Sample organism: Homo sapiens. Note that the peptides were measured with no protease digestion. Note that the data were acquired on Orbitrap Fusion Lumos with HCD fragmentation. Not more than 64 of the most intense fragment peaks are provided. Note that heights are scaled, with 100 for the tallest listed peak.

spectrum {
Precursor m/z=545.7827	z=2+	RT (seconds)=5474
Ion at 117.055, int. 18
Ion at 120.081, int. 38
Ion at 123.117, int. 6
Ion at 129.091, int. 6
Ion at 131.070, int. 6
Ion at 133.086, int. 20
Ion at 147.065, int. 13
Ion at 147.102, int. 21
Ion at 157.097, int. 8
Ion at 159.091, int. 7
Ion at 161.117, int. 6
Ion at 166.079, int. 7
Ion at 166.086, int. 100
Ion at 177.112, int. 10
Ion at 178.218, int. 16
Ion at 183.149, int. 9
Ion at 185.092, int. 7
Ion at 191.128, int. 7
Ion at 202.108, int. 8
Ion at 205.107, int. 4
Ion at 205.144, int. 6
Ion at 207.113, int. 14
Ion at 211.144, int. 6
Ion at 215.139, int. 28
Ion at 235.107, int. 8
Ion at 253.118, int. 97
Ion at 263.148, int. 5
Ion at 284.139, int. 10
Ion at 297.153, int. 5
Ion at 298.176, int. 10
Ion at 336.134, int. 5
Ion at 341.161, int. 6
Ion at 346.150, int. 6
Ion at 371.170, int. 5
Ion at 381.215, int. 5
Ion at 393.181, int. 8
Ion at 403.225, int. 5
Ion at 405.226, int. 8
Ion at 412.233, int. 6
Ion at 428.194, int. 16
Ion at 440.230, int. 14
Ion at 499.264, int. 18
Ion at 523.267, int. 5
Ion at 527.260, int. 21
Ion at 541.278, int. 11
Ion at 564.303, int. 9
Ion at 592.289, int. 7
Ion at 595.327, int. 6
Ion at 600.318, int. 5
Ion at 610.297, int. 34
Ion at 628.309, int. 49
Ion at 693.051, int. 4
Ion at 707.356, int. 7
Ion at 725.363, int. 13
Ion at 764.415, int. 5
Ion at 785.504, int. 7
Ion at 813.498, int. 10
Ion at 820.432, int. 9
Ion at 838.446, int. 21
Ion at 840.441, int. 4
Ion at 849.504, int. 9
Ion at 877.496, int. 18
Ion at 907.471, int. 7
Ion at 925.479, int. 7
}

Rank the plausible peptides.
SPWGVTPISF
Match probability: 98%

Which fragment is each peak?
immonium F at 120.081 | a_2 at 157.097 | immonium W at 159.091 | y_1 at 166.086 | int. PI-28 at 183.149 | b_2 at 185.092 | int. PI at 211.144 | y_2-18 at 235.107 | y_2 at 253.118 | int. PW at 284.139 | int. VTP at 298.176 | int. PWG at 341.161 | b_3 at 371.170 | b_4 at 428.194 | int. PWGV at 440.230 | a_5 at 499.264 | b_5 at 527.260 | int. PWGVT at 541.278 | y_5 at 564.303 | a_6 at 600.318 | b_6-18 at 610.297 | b_6 at 628.309 | b_7-18 at 707.356 | b_7 at 725.363 | b_8-18 at 820.432 | b_8 at 838.446 | b_9-18 at 907.471 | b_9 at 925.479

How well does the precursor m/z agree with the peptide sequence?
theoretical_mz=545.7820; error=+1.2 ppm.